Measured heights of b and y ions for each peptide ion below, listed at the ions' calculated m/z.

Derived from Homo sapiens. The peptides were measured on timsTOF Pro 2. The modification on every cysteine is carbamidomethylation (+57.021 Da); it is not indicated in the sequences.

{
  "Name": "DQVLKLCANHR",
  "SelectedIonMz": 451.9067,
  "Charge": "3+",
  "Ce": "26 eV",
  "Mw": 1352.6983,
  "mz": [244.0928, 312.1779, 329.1479, 343.1612, 385.6899, 426.2208, 449.7374, 497.2579, 506.2794, 555.8137, 657.2886, 697.4243, 770.3726, 857.4550, 898.4676, 1011.5516],
  "h": [34, 21, 35, 9, 52, 16, 47, 24, 27, 11, 100, 4, 20, 4, 20, 4],
  "annotation": ["b2", "y2", "y5²⁺", "b3", "y6²⁺", "y3", "y7²⁺", "y4", "y8²⁺", "y9²⁺", "y5", "b6", "y6", "b7", "y7", "y8"]
}

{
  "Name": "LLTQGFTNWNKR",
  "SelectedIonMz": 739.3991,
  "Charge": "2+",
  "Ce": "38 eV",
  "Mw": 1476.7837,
  "mz": [227.1754, 303.2139, 328.2231, 417.2568, 456.2816, 603.3362, 717.3791, 818.4268, 965.4952, 1022.5167, 1061.5415, 1150.5752, 1251.6229, 1303.6793],
  "h": [16, 100, 16, 79, 16, 84, 34, 39, 87, 90, 80, 57, 18, 84],
  "annotation": ["b2", "y2", "b3", "y3", "b4", "y4", "y5", "y6", "y7", "y8", "b9", "y9", "y10", "b11"]
}

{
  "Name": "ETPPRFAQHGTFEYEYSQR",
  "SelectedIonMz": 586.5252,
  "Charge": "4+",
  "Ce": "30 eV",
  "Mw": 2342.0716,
  "mz": [303.1775, 390.2096, 553.2729, 611.8018, 682.3155, 685.3360, 749.8573, 845.3788, 927.4683, 974.4214, 1279.5590],
  "h": [56, 100, 67, 49, 24, 52, 69, 11, 13, 44, 13],
  "annotation": ["y2", "y3", "y4", "b11²⁺", "y5", "b12²⁺", "b13²⁺", "y6", "b8", "y7", "y10"]
}

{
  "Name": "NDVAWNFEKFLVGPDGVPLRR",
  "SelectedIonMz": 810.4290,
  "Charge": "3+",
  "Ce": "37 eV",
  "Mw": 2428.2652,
  "mz": [230.0771, 329.1456, 349.2270, 400.1827, 455.2669, 483.7776, 541.3569, 589.8538, 663.3881, 700.3049, 812.4737, 922.5125, 966.5479, 976.4159, 1015.5522, 1051.0707, 1100.6050, 1128.0840, 1251.5793, 1364.6633],
  "h": [72, 100, 85, 72, 14, 96, 33, 32, 42, 52, 16, 67, 14, 33, 17, 36, 35, 14, 72, 32],
  "annotation": ["b2", "b3", "y6²⁺", "b4", "y8²⁺", "y9²⁺", "y4", "y11²⁺", "y12²⁺", "b6", "y7", "y16²⁺", "y9", "b8", "y17²⁺", "y18²⁺", "y19²⁺", "b20²⁺", "b10", "b11"]
}

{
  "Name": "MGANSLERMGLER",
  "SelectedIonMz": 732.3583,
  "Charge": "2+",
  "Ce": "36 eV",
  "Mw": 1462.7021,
  "mz": [417.2456, 474.2671, 605.3076, 859.4091, 890.4512, 1047.4711, 1160.5551, 1275.6473, 1289.5977],
  "h": [73, 100, 90, 39, 69, 52, 40, 19, 82],
  "annotation": ["y3", "y4", "y5", "b8", "y7", "b10", "b11", "y11", "b12"]
}